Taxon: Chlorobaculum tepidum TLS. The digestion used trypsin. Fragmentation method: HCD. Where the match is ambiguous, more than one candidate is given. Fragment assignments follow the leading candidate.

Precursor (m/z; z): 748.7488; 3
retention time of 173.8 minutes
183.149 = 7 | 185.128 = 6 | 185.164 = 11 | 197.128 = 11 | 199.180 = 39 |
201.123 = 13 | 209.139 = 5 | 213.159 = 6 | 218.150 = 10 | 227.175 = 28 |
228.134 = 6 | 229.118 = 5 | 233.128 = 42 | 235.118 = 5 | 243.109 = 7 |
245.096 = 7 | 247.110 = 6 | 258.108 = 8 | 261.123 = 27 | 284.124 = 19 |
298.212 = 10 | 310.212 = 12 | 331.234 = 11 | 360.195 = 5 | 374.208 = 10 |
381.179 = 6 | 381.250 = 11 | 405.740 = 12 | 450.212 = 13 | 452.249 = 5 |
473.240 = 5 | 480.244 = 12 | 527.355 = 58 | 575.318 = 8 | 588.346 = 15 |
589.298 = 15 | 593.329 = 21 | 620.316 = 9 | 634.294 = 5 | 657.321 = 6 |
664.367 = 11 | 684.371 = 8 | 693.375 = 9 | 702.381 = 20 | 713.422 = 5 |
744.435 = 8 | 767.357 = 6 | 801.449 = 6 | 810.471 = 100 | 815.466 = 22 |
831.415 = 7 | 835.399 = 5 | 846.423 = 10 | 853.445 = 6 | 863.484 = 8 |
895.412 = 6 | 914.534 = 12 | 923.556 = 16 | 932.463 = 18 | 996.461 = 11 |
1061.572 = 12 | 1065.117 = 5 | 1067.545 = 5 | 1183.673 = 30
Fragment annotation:
y8	810.471
y5	527.355
internal PY-28	233.128
a2	199.180
y11	1183.673
b2	227.175
internal PY	261.123
b8	815.466
internal PADPVL	593.329
b7	702.381
internal PAD	284.124
y9	923.556
y2-17	201.123
b10	1061.572
y8^2	405.740
internal PVL	310.212
internal PADPV	480.244
b9	914.534
internal PV	197.128
internal PVLA	381.250
internal IV-28	185.164
y3	331.234
internal PYI	374.208
y2	218.150
b3	298.212
b7-18	684.371
internal AEG	258.108
internal M[+15.9949]P	245.096
internal VM[+15.9949]	247.110
internal LA	185.128
internal PYIPAD	657.321
internal PADP	381.179
internal IV	213.159
y7	713.422
internal IVM[+15.9949]	360.195
Interpretation: ILAAEGFIVM[+15.9949]PYIPADPVLAK (99%)
Molecular formula: C107H170N22O28S; Precursor mass error: -1.3 ppm; Backbone bonds with an ion: 12 of 20; Taxon: Chlorobaculum tepidum